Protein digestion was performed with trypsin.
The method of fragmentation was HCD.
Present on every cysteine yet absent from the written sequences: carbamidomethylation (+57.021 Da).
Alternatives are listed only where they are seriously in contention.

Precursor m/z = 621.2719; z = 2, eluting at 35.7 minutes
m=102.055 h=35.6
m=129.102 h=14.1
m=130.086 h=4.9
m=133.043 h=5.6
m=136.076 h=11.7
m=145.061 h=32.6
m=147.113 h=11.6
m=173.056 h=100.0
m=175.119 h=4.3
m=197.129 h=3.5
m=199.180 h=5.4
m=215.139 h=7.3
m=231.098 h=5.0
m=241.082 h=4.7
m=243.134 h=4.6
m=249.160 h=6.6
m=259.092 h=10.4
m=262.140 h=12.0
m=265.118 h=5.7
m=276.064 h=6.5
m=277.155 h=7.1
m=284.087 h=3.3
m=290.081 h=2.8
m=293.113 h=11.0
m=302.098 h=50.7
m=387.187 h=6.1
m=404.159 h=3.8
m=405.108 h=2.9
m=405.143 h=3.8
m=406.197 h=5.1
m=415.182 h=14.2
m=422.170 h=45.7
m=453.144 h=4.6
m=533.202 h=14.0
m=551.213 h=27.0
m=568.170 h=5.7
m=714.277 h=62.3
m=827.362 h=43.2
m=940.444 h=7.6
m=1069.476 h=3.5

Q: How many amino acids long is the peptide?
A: It has 9 residues.

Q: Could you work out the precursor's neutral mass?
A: The m/z less the proton mass (1.00728), all multiplied by 2, is 1240.529 Da.

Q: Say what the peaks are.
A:
b_1: 173.056
y_5: 714.277
b_2: 302.098
y_3: 422.170
y_6: 827.362
immonium E: 102.055
a_1: 145.061
y_4: 551.213
b_3: 415.182
y_1-H2O: 129.102
y_4-H2O: 533.202
y_2: 262.140
immonium Y: 136.076
y_1: 147.113
internal-YE: 293.113
y_7: 940.444
internal-EI-CO: 215.139
internal-IY: 277.155
internal-IY-CO: 249.160
internal-CD: 276.064
a_3: 387.187
internal-YECD: 568.170
internal-YE-CO: 265.118
immonium C(cam): 133.043
internal-IYE: 406.197
y_1-NH3: 130.086
internal-YEC: 453.144
internal-EI: 243.134
y_3-NH3: 405.143
y_3-H2O: 404.159
b_2-H2O: 284.087
internal-ECD: 405.108
internal-EC: 290.081

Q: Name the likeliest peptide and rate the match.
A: (+43.01)-EEIIYECDK
Confidence in the match: 0.99

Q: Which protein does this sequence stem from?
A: C4b-binding protein alpha chain (C4BPA, P04003), residues 448 to 456.

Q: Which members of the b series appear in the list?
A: b1, b2 and b3.

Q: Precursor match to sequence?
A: Using the theoretical m/z of 621.2714, one obtains an error of +0.9 ppm.